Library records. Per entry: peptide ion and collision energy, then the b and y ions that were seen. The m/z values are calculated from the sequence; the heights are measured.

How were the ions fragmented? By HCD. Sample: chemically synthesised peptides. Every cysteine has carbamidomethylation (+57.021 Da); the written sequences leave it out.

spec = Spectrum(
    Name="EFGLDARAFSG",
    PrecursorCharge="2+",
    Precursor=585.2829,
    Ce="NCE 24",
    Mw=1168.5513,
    ions=[(163.071,0.44,"y2"),(277.118,0.20,"b2"),(310.140,0.06,"y3"),(334.140,0.14,"b3"),(381.177,0.02,"y4"),(418.717,0.03,"y8^2+"),(447.224,0.10,"b4"),(504.251,0.03,"b9^2+"),(520.762,0.08,"y10^2+"),(537.278,0.14,"y5"),(547.767,0.05,"b10^2+"),(608.315,0.38,"y6"),(723.342,1.00,"y7"),(789.389,0.03,"b7"),(836.426,0.13,"y8"),(860.426,0.04,"b8"),(893.448,0.80,"y9"),(1007.495,0.10,"b9"),(1040.516,0.02,"y10")]
)

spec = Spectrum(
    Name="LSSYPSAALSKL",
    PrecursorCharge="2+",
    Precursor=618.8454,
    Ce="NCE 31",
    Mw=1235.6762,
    ions=[(132.102,0.05,"y1"),(201.123,0.28,"b2"),(260.197,0.08,"y2"),(288.155,0.10,"b3"),(347.229,0.10,"y3"),(393.740,0.32,"y8^2+"),(451.219,0.02,"b4"),(460.313,0.06,"y4"),(475.271,0.07,"y9^2+"),(531.350,0.06,"y5"),(602.387,0.05,"y6"),(689.419,0.09,"y7"),(777.378,0.03,"b8"),(786.472,1.00,"y8"),(949.535,0.10,"y9"),(1036.567,0.26,"y10"),(1105.589,0.02,"b11"),(1123.599,0.15,"y11")]
)

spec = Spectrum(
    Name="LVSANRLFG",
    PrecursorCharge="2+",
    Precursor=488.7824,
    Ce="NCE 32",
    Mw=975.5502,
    ions=[(213.160,0.13,"b2"),(223.108,0.04,"y2"),(606.336,0.05,"y5"),(641.373,0.02,"b6"),(677.373,0.09,"y6"),(754.457,0.03,"b7"),(764.405,1.00,"y7"),(863.473,0.12,"y8")]
)

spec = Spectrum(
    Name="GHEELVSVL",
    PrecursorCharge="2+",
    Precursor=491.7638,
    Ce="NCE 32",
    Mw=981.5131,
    ions=[(132.102,0.74,"y1"),(195.088,0.26,"b2"),(231.170,0.27,"y2"),(324.130,0.27,"b3"),(333.166,0.01,"b6^2+"),(376.682,0.09,"b7^2+"),(453.173,0.61,"b4"),(566.257,1.00,"b5"),(665.325,0.56,"b6"),(752.357,0.66,"b7"),(851.426,0.10,"b8")]
)

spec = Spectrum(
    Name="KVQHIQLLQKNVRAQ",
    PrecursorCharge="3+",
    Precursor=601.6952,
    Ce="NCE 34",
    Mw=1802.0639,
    ions=[(147.076,0.20,"y1"),(218.114,0.05,"y2"),(228.171,0.08,"b2"),(247.148,0.01,"b4^2+"),(303.690,0.05,"b5^2+"),(356.229,0.10,"b3"),(358.214,0.13,"y6^2+"),(367.719,0.64,"b6^2+"),(374.215,0.15,"y3"),(422.243,0.04,"y7^2+"),(424.261,0.50,"b7^2+"),(473.283,0.24,"y4"),(478.785,0.10,"y8^2+"),(480.803,0.13,"b8^2+"),(493.288,0.21,"b4"),(535.327,0.07,"y9^2+"),(544.832,0.04,"b9^2+"),(587.326,1.00,"y5"),(599.357,0.12,"y10^2+"),(606.372,0.24,"b5"),(608.880,0.02,"b10^2+"),(655.899,0.25,"y11^2+"),(665.901,0.03,"b11^2+"),(715.421,0.98,"y6"),(724.428,0.44,"y12^2+"),(734.431,0.23,"b6"),(788.458,0.21,"y13^2+"),(837.992,0.24,"y14^2+"),(843.480,0.90,"y7"),(847.515,0.23,"b7"),(956.564,0.38,"y8"),(960.599,0.16,"b8"),(1069.648,0.20,"y9"),(1088.657,0.06,"b9"),(1197.706,0.24,"y10"),(1310.790,0.08,"y11"),(1447.849,0.02,"y12")]
)

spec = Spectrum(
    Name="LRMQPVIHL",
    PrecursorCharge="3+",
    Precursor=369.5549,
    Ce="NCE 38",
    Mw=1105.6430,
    ions=[(132.102,0.04,"y1"),(201.120,0.01,"b3^2+"),(269.161,1.00,"y2"),(270.192,0.65,"b2"),(289.687,0.02,"y5^2+"),(382.245,0.13,"y3"),(401.233,0.24,"b3"),(481.313,0.06,"y4"),(529.292,0.22,"b4"),(578.366,0.02,"y5"),(725.413,0.01,"b6")]
)

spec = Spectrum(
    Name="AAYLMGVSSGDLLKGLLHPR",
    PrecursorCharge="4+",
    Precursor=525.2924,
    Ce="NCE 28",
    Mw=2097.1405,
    ions=[(137.082,0.03,"y3^3+"),(143.081,0.07,"b2"),(272.172,0.06,"y2"),(306.145,0.24,"b3"),(409.231,0.05,"y3"),(410.761,0.03,"y7^2+"),(419.229,0.09,"b4"),(435.926,0.04,"y12^3+"),(464.937,0.12,"y13^3+"),(467.303,0.03,"y8^2+"),(497.960,0.04,"y14^3+"),(516.967,0.04,"y15^3+"),(523.845,0.03,"y9^2+"),(550.269,0.03,"b5"),(560.647,0.19,"y16^3+"),(581.359,0.02,"y10^2+"),(598.342,0.02,"y17^3+"),(607.291,0.04,"b6"),(609.870,0.13,"y11^2+"),(653.385,0.21,"y12^2+"),(692.420,0.10,"y6"),(696.902,1.00,"y13^2+"),(746.436,0.12,"y14^2+"),(774.946,0.70,"y15^2+"),(820.515,0.04,"y7"),(840.467,0.26,"y16^2+"),(897.009,0.02,"y17^2+"),(933.599,0.02,"y8")]
)

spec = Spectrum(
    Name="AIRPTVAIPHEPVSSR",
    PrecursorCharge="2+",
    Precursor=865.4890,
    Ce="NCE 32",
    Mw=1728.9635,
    ions=[(175.119,0.25,"y1"),(341.230,0.74,"b3"),(528.819,0.09,"b10^2+"),(545.304,1.00,"y5"),(593.341,0.16,"b11^2+"),(695.378,0.16,"y13^2+"),(709.436,0.12,"b7"),(822.520,0.47,"b8"),(908.458,0.57,"y8"),(1021.543,0.10,"y9"),(1056.631,0.13,"b10"),(1092.580,0.15,"y10"),(1185.674,0.62,"b11"),(1381.795,0.08,"b13"),(1389.749,0.94,"y13")]
)

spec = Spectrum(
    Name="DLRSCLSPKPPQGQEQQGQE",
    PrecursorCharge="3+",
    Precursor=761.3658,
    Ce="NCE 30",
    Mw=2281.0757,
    ions=[(148.060,0.69,"y1"),(229.118,0.15,"b2"),(276.119,0.15,"y2"),(333.140,0.15,"y3"),(373.187,0.15,"b6^2+"),(416.703,0.15,"b7^2+"),(461.199,0.08,"y4"),(632.282,0.15,"b5"),(690.359,0.46,"b12^2+"),(718.869,0.15,"b13^2+"),(745.366,0.38,"b6"),(782.899,0.46,"b14^2+"),(832.398,1.00,"b7"),(847.420,0.77,"b15^2+"),(911.449,0.85,"b16^2+"),(975.479,0.77,"b17^2+"),(1003.989,0.46,"b18^2+"),(1057.546,0.38,"b9"),(1225.544,0.15,"y11")]
)

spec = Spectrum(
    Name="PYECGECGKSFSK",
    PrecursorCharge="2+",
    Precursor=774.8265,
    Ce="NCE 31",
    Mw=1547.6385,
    ions=[(147.113,0.19,"y1"),(234.145,0.43,"y2"),(261.123,1.00,"b2"),(381.213,0.21,"y3"),(390.166,0.75,"b3"),(407.200,0.05,"y7^2+"),(468.245,0.44,"y4"),(550.197,0.21,"b4"),(580.247,0.33,"y10^2+"),(584.724,0.07,"b10^2+"),(596.340,0.09,"y5"),(607.218,0.06,"b5"),(644.768,0.49,"y11^2+"),(653.362,0.25,"y6"),(658.258,0.05,"b11^2+"),(701.774,0.11,"b12^2+"),(726.300,0.75,"y12^2+"),(736.261,0.22,"b6"),(813.392,0.42,"y7"),(896.291,0.08,"b7"),(942.435,0.15,"y8"),(953.313,0.06,"b8"),(999.456,0.67,"y9"),(1081.408,0.17,"b9"),(1159.487,0.90,"y10"),(1168.440,0.08,"b10"),(1288.530,0.97,"y11"),(1315.508,0.12,"b11"),(1402.540,0.07,"b12"),(1451.593,0.29,"y12")]
)

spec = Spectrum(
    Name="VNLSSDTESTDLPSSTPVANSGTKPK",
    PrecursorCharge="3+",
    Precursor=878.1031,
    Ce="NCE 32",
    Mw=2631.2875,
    ions=[(147.113,0.05,"y1"),(214.119,1.00,"b2"),(244.166,0.17,"y2"),(327.203,0.17,"b3"),(372.261,0.04,"y3"),(414.235,0.05,"b4"),(499.785,0.21,"y10^2+"),(530.330,0.07,"y5"),(617.362,0.07,"y6"),(637.341,0.02,"y13^2+"),(685.867,0.31,"y14^2+"),(731.405,0.11,"y7"),(742.409,0.08,"y15^2+"),(802.442,0.21,"y8"),(846.384,0.08,"b8"),(850.447,0.06,"y17^2+"),(893.963,0.06,"y18^2+"),(901.510,0.05,"y9"),(958.484,0.10,"y19^2+"),(998.563,0.85,"y10"),(1009.008,0.05,"y20^2+"),(1066.521,0.06,"y21^2+"),(1099.611,0.13,"y11"),(1110.037,0.13,"y22^2+"),(1153.553,0.12,"y23^2+"),(1186.643,0.11,"y12"),(1210.095,0.04,"y24^2+"),(1243.598,0.03,"b25^2+"),(1262.575,0.05,"b12"),(1273.675,0.09,"y13"),(1370.727,0.86,"y14"),(1483.812,0.08,"y15"),(1598.838,0.05,"y16")]
)

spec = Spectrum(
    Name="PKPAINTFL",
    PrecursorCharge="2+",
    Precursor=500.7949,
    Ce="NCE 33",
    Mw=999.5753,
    ions=[(132.102,0.50,"y1"),(226.155,0.78,"b2"),(279.170,0.85,"y2"),(361.713,0.15,"b7^2+"),(380.218,0.03,"y3"),(394.245,0.09,"b4"),(435.248,0.04,"b8^2+"),(494.261,0.02,"y4"),(507.329,0.21,"b5"),(607.345,0.06,"y5"),(621.372,0.23,"b6"),(722.420,1.00,"b7"),(775.435,0.21,"y7"),(869.488,0.27,"b8"),(903.530,0.08,"y8")]
)

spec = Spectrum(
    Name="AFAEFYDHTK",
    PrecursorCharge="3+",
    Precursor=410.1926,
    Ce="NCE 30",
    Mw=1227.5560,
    ions=[(147.113,0.08,"y1"),(219.113,0.65,"b2"),(248.160,0.26,"y2"),(290.150,0.04,"b3"),(332.158,0.09,"y5^2+"),(385.219,0.53,"y3"),(405.693,0.36,"y6^2+"),(419.193,0.03,"b4"),(470.214,0.05,"y7^2+"),(500.246,0.51,"y4"),(505.733,0.14,"y8^2+"),(663.310,0.84,"y5"),(810.378,1.00,"y6"),(939.421,0.21,"y7"),(1010.458,0.09,"y8")]
)

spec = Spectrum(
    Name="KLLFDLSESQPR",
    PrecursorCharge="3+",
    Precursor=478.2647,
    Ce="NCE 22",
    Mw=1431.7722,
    ions=[(136.589,0.01,"y2^2+"),(175.119,0.04,"y1"),(242.186,0.02,"b2"),(244.135,0.09,"y4^2+"),(272.172,0.45,"y2"),(308.656,0.05,"y5^2+"),(309.186,0.03,"b5^2+"),(352.172,0.23,"y6^2+"),(355.270,0.09,"b3"),(365.729,0.02,"b6^2+"),(400.230,0.23,"y3"),(408.714,0.04,"y7^2+"),(409.245,0.12,"b7^2+"),(473.766,0.03,"b8^2+"),(487.262,1.00,"y4"),(502.339,0.06,"b4"),(517.282,0.04,"b9^2+"),(539.762,0.02,"y9^2+"),(581.311,0.01,"b10^2+"),(616.305,0.63,"y5"),(617.366,0.74,"b5"),(703.337,0.53,"y6"),(730.450,0.63,"b6"),(816.421,0.03,"y7"),(817.482,0.18,"b7"),(946.524,0.12,"b8"),(1033.556,0.02,"b9"),(1161.615,0.02,"b10")]
)